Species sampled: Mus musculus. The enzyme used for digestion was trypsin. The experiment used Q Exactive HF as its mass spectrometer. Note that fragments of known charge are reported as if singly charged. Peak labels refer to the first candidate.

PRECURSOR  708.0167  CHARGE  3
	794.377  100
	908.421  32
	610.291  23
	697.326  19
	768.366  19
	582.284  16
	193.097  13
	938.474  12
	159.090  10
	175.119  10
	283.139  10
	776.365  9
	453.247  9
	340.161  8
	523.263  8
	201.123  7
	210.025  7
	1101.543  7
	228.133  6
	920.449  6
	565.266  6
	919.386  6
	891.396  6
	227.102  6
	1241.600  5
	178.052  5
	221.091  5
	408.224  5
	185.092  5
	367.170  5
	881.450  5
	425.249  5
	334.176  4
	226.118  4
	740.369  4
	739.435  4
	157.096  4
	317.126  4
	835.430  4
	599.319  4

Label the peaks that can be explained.
159.09 immonium W
193.10 internal GY-CO
221.09 internal GY
228.13 internal IN
283.14 b3
334.18 internal IGY
340.16 b4
425.25 a5
453.25 b5
565.27 b6-NH3
582.28 b6
697.33 y6
740.37 a7
768.37 b7
776.37 y7-H2O
794.38 y7
881.45 b8
891.40 y8-NH3
908.42 y8
920.45 y16^2
938.47 b9
1101.54 b10
1241.60 y11

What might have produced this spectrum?
PGQGLEWIGYINPYNDGTK (confidence 0.90)